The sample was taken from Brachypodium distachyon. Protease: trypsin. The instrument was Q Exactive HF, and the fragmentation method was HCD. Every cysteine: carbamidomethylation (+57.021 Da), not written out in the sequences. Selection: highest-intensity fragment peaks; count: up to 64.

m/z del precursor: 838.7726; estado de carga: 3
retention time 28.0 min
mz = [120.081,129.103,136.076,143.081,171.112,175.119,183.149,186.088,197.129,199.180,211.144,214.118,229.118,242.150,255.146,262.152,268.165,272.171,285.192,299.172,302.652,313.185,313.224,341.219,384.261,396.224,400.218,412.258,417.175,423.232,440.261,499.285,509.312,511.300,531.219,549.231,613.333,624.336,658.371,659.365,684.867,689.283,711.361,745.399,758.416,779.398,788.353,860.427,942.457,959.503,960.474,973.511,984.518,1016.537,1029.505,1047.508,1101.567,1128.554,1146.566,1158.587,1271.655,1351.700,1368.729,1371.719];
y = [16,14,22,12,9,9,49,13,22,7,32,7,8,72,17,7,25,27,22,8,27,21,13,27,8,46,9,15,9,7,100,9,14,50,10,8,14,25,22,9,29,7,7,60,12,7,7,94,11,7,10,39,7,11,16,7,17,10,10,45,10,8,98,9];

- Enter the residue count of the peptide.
  Number of residues: 26.

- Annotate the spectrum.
  120.081 -> F immonium, 136.076 -> Y immonium, 143.081 -> b2+, 171.112 -> int(AV), 175.119 -> y1+, 183.149 -> int(PL-CO), 186.088 -> int(GQ), 197.129 -> int(VP), 211.144 -> int(PL), 229.118 -> int(LD), 242.150 -> b3+, 255.146 -> y2-NH3+, 268.165 -> int(PLG), 272.171 -> y2+, 299.172 -> int(LGQ), 313.224 -> a4+, 341.219 -> b4+, 384.261 -> a5+, 396.224 -> int(PLGQ), 412.258 -> b5+, 423.232 -> y4-NH3+, 440.261 -> y4+, 499.285 -> b6+, 509.312 -> int(PLGQL), 511.300 -> y5+, 613.333 -> b8+, 624.336 -> int(PLGQLD), 658.371 -> y6+, 684.867 -> y13++, 745.399 -> y7+, 779.398 -> b10-H2O+, 860.427 -> y8+, 942.457 -> b11-H2O+, 960.474 -> b11+, 973.511 -> y9+, 1029.505 -> b12-H2O+, 1047.508 -> b12+, 1101.567 -> y10+, 1128.554 -> b13-H2O+, 1146.566 -> b13+, 1158.587 -> y11+, 1351.700 -> y13-NH3+, 1368.729 -> y13+

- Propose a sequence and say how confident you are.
  1. AAVVASGGPSYSVPLGQLDSFAPAPR 99%

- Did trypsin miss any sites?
  None.

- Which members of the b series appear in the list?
  b2, b3, b4, b5, b6, b8, b11, b12 and b13.

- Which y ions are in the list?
  y1, y2, y4, y5, y6, y7, y8, y9, y10, y11 and y13.

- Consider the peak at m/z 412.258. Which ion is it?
  The ion at m/z 412.258 is b5+, corresponding to the first 5 residues (AAVVA), charge 1+.